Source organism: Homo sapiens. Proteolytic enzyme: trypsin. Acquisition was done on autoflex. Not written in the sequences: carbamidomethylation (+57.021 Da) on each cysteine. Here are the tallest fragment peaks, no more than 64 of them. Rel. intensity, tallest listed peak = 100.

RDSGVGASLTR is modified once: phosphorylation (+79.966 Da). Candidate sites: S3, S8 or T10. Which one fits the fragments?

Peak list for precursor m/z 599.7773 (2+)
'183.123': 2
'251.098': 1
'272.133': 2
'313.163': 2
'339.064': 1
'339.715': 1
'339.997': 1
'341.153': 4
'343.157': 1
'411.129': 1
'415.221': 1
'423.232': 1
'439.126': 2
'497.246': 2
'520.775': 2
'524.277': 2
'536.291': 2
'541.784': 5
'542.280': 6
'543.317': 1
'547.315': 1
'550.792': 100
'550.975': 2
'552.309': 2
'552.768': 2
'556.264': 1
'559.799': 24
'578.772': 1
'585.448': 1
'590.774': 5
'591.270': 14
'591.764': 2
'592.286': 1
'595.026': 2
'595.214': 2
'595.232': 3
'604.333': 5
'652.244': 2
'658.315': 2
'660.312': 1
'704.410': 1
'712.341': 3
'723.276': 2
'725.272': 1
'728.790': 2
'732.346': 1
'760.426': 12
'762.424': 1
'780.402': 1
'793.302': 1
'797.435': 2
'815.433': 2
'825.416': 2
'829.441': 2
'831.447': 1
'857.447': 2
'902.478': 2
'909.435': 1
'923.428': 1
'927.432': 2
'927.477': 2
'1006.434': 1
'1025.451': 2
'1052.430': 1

Compatible with b5 at 595.232, y6 at 604.333 and y8 at 760.426: S3. Not compatible: S8. It is S3, and not T10, that fits b5 at 595.232, y6 at 604.333 and y8 at 760.426. So it is S3: RDS(+79.97)GVGASLTR.

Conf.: 0.99
Fragment ions: 550.79 -> precursor-H3PO4 2+; 591.27 -> precursor-NH3 2+; 760.43 -> y8; 604.33 -> y6; 590.77 -> precursor-H2O 2+; 341.15 -> b3-H3PO4; 595.23 -> b5; 712.34 -> b8-H3PO4; 439.13 -> b3; 829.44 -> y9-H3PO4; 825.42 -> b9-H3PO4; 723.28 -> b7; 497.25 -> b5-H3PO4; 652.24 -> b6; 927.43 -> y9; 272.13 -> b2; 415.22 -> y9-H3PO4 2+; 547.32 -> y5; 1006.43 -> b10-H2O; 793.30 -> b8-NH3; 411.13 -> a3; 909.44 -> y9-H2O